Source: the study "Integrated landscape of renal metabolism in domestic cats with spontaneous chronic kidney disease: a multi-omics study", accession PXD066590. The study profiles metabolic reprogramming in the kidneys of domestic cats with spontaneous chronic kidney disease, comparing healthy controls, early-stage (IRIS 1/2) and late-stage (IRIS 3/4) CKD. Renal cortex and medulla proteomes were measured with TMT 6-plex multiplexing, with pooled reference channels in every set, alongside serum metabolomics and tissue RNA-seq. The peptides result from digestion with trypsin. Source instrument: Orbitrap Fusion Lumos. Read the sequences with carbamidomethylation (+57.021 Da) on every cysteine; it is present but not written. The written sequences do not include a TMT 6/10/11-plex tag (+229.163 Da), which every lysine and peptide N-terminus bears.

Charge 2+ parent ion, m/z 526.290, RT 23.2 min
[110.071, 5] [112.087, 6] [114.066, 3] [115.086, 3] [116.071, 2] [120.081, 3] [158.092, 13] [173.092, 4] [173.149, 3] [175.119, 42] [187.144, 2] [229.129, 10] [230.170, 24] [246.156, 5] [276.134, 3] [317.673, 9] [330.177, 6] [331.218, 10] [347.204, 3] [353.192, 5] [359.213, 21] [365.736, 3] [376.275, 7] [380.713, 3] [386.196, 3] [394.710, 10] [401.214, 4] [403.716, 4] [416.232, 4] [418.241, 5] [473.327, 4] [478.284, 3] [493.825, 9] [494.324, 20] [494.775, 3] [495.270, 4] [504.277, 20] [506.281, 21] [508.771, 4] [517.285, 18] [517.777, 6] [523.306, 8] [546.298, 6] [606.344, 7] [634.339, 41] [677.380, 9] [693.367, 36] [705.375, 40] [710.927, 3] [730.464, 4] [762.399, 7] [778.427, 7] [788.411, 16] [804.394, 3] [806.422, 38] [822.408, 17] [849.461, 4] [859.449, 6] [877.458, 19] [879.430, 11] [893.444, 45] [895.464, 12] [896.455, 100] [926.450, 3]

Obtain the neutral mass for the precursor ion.
By the relation M = (m/z − 1.00728) × 2, M is 1050.565 Da.

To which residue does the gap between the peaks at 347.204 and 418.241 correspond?
The interval measures 71.037 and matches alanine (A), residue mass 71.037.

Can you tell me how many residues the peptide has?
The peptide is 7 residues long.

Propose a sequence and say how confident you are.
- EFQATAR | almost certain, 99%

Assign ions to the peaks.
112.09 [Imm-R-17], 120.08 [Imm-F], 158.09 [y1-17], 173.09 [AT internal], 175.12 [y1], 229.13 [y2-17], 230.17 [cleaved tag], 246.16 [y2], 276.13 [FQ internal], 330.18 [y3-17], 331.22 [a1], 347.20 [y3], 359.21 [b1], 401.21 [y4-17], 418.24 [y4], 478.28 [a2], 506.28 [b2], 517.29 [precursor-18^2+], 517.78 [precursor-17^2+], 546.30 [y5], 606.34 [a3], 634.34 [b3], 677.38 [a4], 693.37 [y6], 705.38 [b4], 778.43 [a5], 788.41 [b5-18], 806.42 [b5], 849.46 [a6], 859.45 [b6-18], 877.46 [b6]

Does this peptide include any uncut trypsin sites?
Missed sites: 0.

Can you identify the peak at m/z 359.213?
The peak at m/z 359.213 belongs to b1, i.e. the first residue (E), charge 1+.

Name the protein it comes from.
Medium-chain specific acyl-CoA dehydrogenase, mitochondrial (ALDH1A3, A0ABI7Y1A1), residues 107 to 113.